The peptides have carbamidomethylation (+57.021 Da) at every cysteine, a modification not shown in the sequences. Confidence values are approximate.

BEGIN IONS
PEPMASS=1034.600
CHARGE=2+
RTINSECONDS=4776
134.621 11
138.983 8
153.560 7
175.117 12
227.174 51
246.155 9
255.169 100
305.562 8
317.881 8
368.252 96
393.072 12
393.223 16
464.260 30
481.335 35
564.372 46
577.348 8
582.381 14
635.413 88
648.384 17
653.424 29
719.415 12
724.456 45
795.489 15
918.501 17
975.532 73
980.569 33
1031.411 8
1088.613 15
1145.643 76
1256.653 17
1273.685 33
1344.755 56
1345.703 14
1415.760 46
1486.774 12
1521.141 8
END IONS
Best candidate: (ac)-VIILTAAAQGIGQAAALAFAR, 0.90
Modified residues: acetylation on the N-terminus
Calculated monoisotopic mass: 2067.1841 Da
Explained intensity: 91%
Backbone bonds with an ion: 18 of 20
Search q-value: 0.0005
Peak assignments:
175.117,y(1)
227.174,a(2)
246.155,y(2)
255.169,b(2)
368.252,b(3)
393.223,y(3)
464.260,y(4)
481.335,b(4)
564.372,b(5)-H2O
577.348,y(5)
582.381,b(5)
635.413,b(6)-H2O
648.384,y(6)
653.424,b(6)
719.415,y(7)
724.456,b(7)
795.489,b(8)
918.501,y(9)
975.532,y(10)
980.569,b(10)
1088.613,y(11)
1145.643,y(12)
1256.653,y(13)-NH3
1273.685,y(13)
1344.755,y(14)
1415.760,y(15)

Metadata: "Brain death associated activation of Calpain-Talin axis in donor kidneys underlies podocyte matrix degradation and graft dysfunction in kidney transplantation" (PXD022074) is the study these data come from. The sample derives from Homo sapiens. Experimental condition: run type: fraction series; material: kidney cortex biopsy, pooled; fraction: gel slice 19. Proteolysis was carried out with trypsin. Mass spectrometer used: Q Exactive HF.